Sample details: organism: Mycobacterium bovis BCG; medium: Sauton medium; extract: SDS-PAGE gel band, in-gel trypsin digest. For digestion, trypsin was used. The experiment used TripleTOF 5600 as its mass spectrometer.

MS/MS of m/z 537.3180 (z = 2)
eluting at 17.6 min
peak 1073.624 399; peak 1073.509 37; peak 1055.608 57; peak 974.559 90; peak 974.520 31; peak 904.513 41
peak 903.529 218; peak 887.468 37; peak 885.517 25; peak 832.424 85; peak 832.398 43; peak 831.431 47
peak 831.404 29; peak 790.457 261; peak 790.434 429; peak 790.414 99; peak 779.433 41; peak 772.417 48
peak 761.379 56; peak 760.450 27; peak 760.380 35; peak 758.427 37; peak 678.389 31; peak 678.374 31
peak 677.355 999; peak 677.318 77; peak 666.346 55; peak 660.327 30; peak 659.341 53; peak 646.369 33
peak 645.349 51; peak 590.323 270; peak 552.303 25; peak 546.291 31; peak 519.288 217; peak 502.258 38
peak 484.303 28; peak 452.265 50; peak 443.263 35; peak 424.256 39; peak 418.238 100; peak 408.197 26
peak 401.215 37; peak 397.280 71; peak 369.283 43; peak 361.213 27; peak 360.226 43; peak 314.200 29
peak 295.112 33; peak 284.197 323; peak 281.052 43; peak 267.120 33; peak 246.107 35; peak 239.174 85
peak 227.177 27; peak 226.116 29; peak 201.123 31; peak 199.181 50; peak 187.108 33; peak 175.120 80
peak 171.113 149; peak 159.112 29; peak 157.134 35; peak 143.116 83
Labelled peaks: 175.120 (y1), 361.213 (y3), 418.238 (y4), 519.288 (y5), 590.323 (y6), 677.355 (y7), 790.434 (y8), 903.529 (y9), 452.265 (y9(2+)), 974.559 (y10), 171.113 (b2), 284.197 (b3), 397.280 (b4), 401.215 (y4-17), 502.258 (y5-17), 659.341 (y7-18), 660.327 (y7-17), 772.417 (y8-18), 885.517 (y9-18), 443.263 (y9-18(2+)), 143.116 (a2), 369.283 (a4), 1073.624 (p), 159.112 (int SV-28), 187.108 (int SV), 199.181 (int LL-28), 201.123 (int LS), 227.177 (int LL), 246.107 (int TGS)
Match: VALLSATGSVR
Match confidence: 99%
Formula: C46H84N14O15 | Calculated monoisotopic mass: 1072.6241 Da | Error: -2.4 ppm | Bonds covered: 9 of 10 | Precursor neutral mass: 1072.621 Da